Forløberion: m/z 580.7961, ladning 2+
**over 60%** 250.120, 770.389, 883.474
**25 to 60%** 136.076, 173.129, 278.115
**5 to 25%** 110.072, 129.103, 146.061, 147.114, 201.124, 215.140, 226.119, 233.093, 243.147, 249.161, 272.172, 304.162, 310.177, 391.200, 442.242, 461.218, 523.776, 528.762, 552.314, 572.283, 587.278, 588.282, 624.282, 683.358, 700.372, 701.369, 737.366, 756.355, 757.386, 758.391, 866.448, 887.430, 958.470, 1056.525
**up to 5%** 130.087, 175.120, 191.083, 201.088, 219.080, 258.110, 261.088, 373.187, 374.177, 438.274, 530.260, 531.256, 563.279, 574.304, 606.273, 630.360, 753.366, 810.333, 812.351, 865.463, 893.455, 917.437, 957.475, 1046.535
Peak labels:
  147.114 y1 +K
  310.177 y2 +Y
  438.274 y3 +K
  552.314 y4 +N
  683.358 y5 +M
  770.389 y6 +S
  883.474 y7 +L
  442.242 y7²⁺
  1046.535 y8 +Y
  523.776 y8²⁺
  278.115 b2 +NY
  391.200 b3 +L
  129.103 y1-H2O
  130.087 y1-NH3
  753.366 y6-NH3
  865.463 y7-H2O
  866.448 y7-NH3
  261.088 b2-NH3
  373.187 b3-H2O
  250.120 a2
  572.283 precursor-NH3²⁺
  173.129 int(LS-CO)
  201.124 int(LS)
  219.080 int(SM)
  243.147 int(NK)
  461.218 int(SMNK)
  136.076 immonium Y
Likeliest peptide: NYLSMNKYK
Estimated probability: 99%
Modified residues: none; Molecular formula: C52H81N13O15S; Theoretical neutral mass: 1159.5696 Da; Precursor mass error: +6.9 ppm; Explained intensity: 65%; Backbone bonds with an ion: 8 of 8; Organism: Homo sapiens; Order not fixed by the main ion series: none

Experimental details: This sample is of Homo sapiens origin. The protease here was trypsin. Fragment ions were generated by HCD.